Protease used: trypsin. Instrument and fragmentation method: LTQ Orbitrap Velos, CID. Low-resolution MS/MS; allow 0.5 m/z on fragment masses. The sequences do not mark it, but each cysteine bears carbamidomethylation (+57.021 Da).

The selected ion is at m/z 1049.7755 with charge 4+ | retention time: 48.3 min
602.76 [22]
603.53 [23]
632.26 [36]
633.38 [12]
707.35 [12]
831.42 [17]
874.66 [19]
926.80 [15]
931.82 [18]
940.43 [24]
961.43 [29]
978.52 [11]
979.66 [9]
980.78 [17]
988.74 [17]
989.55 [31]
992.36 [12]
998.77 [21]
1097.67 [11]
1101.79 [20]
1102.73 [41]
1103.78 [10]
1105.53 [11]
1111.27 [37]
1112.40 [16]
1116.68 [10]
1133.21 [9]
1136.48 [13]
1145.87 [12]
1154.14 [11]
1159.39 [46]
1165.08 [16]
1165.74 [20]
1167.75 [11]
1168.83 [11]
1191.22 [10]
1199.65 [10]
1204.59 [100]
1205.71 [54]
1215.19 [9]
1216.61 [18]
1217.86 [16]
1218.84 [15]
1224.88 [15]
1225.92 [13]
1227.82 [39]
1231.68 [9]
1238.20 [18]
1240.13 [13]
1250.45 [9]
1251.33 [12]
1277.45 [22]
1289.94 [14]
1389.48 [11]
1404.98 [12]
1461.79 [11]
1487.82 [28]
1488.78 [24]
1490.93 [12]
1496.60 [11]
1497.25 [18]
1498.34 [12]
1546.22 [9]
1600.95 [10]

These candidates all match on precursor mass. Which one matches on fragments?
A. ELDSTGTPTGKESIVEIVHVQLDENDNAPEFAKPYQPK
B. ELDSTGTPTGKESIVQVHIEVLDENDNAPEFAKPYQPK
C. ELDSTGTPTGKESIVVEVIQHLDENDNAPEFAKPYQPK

B fits best. For the b and y ions, the match counts are 22 for A, 26 for B and 21 for C.

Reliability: confident
Annotated peaks: y10 1204.59 | y10 isotope 1205.71 | y20^2+ 1159.39 | y19^2+ 1102.73 | y21^2+ 1227.82 | b21^2+ 1111.27 | y5 632.26 | y8-NH3 961.43 | b18^2+ 940.43 | y10^2+ 602.76 | y7 831.42 | b24^2+ 1289.94 | y5 isotope 633.38 | y26^2+ 1490.93 | y8 978.52 | b22^2+ 1167.75 | b28^2+ 1496.60